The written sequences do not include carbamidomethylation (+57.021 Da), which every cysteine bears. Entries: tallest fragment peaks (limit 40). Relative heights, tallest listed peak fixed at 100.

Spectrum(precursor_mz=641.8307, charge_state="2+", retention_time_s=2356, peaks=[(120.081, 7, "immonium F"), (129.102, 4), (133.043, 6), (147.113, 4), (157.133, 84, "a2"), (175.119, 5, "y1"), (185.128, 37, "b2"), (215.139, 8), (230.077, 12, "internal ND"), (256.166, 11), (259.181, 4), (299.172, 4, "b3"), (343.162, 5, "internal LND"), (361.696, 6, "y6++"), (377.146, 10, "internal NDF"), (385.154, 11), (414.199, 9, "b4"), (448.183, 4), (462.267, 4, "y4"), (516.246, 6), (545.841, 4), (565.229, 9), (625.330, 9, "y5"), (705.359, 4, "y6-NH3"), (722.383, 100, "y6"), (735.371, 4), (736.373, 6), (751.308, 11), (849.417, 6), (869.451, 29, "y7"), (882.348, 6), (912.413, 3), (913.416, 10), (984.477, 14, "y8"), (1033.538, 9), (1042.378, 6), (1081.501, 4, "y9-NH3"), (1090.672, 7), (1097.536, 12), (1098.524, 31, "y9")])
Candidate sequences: {"ALNDFPYSSLR": "very likely"}
Elemental formula: C58H87N15O18
Precursor mass error: +9.0 ppm
Cleavages seen: 7 of 10
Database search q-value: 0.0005
Measured neutral mass: 1281.647 Da
Stretches of unproven order: A1-L2, S8-L10

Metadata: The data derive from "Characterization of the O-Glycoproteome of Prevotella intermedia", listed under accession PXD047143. Species: Prevotella intermedia ATCC 25611 = DSM 20706. Conditions of this sample: strain: ATCC 25611. Digestion protease: trypsin. MS/MS acquired on Orbitrap Fusion Lumos.